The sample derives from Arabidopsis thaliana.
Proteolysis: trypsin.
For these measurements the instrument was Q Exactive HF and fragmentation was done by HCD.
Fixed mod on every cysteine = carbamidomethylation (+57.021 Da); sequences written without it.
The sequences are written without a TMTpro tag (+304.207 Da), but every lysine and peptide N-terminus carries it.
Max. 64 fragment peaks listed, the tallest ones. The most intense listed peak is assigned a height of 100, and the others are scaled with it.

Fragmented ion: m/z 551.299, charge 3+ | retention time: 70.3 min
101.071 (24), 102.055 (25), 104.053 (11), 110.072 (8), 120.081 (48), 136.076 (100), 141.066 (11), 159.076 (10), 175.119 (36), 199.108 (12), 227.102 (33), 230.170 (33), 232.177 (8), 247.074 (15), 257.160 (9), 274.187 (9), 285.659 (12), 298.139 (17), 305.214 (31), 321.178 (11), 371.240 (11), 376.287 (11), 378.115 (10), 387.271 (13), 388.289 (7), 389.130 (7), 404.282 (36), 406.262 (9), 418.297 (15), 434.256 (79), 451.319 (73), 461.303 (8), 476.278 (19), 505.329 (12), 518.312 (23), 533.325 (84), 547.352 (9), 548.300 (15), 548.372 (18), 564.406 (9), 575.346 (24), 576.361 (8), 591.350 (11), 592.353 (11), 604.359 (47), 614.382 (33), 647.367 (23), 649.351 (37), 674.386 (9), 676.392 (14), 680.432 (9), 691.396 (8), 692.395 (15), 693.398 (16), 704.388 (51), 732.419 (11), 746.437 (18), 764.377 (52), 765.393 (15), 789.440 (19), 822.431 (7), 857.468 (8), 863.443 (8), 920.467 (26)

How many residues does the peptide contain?
12 residues long.

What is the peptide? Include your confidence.
1. EVAQGVDMMIVR (almost certain, 99%)

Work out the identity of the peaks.
175.119 → y1
274.187 → y2
387.271 → y3
518.312 → y4
649.351 → y5
764.377 → y6
863.443 → y7
920.467 → y8
434.256 → b1
533.325 → b2
604.359 → b3
732.419 → b4
789.440 → b5
257.160 → y2-NH3
406.262 → a1
505.329 → a2
576.361 → a3
378.115 → internal DMM
101.071 → imm Q
102.055 → imm E
104.053 → imm M
305.214 → cleaved tag

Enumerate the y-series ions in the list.
y1, y2, y3, y4, y5, y6, y7 and y8.

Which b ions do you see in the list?
b1, b2, b3, b4 and b5.

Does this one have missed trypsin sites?
Count: 0.

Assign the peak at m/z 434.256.
The peak at m/z 434.256 belongs to b1, i.e. the first residue (E), charge 1+.